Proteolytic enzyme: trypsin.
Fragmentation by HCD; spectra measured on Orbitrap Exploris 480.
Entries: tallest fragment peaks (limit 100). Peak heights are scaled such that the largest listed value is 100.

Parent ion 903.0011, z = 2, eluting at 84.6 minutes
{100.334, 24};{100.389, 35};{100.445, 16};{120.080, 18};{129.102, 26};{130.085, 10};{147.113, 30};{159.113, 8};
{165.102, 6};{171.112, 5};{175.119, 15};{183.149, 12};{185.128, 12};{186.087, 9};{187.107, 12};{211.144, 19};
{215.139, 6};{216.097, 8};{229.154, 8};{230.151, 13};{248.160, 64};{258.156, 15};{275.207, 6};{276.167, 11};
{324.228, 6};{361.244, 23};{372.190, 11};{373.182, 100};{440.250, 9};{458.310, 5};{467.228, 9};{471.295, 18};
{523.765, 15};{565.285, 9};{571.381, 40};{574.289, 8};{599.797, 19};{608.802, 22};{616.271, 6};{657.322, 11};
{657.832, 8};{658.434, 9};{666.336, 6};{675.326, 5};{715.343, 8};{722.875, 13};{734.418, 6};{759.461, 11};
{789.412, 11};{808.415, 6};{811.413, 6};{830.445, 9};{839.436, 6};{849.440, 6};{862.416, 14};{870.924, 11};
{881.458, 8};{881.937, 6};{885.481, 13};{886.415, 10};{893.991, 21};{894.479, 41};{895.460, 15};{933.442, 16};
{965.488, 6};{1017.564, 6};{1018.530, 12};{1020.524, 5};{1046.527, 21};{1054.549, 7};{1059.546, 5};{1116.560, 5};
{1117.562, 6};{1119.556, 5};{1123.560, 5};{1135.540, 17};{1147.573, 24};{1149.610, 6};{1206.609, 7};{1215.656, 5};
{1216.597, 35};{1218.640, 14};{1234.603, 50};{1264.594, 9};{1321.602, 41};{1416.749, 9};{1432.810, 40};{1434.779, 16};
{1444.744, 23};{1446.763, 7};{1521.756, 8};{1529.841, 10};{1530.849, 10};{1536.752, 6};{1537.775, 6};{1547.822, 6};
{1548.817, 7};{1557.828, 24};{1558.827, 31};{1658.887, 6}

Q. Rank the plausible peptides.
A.
1) RTN(deam)GGEVFALTSPLITK [0.90]

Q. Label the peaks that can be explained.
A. immonium F (120.080), y1-H2O (129.102), y1-NH3 (130.085), y1 (147.113), int. PL-CO (183.149), int. AL (185.128), int. PL (211.144), int. LT (215.139), y2-H2O (230.151), y2 (248.160), b2 (258.156), int. PLI (324.228), y3 (361.244), b3 (373.182), b9^2+ (467.228), b10^2+ (523.765), b11-H2O^2+ (565.285), y5 (571.381), b11^2+ (574.289), b12-H2O^2+ (608.802), b6 (616.271), b13-H2O^2+ (657.322), b13^2+ (666.336), b7 (715.343), b14^2+ (722.875), y7 (759.461), precursor-H2O^2+ (893.991), precursor-NH3^2+ (894.479), b9 (933.442), a10 (1018.530), b10 (1046.527), b11 (1147.573), a12 (1206.609), b12-H2O (1216.597), b12 (1234.603), a14 (1416.749), y14 (1432.810), b14 (1444.744), a15 (1529.841), a15 M+1 (1530.849), y15 (1547.822), y15 M+1 (1548.817), b15 (1557.828), b15 M+1 (1558.827), b16 (1658.887)

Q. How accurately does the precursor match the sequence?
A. The error is +8.1 ppm relative to the theoretical m/z of 902.9938.

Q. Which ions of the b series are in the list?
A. b2, b3, b6, b7, b9, b10, b11, b12, b13, b14, b15 and b16.

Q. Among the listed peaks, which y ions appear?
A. y1, y2, y3, y5, y7, y14 and y15.

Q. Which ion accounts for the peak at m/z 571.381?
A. m/z 571.381 is due to y5, that is, the last 5 residues (PLITK), charge 1+.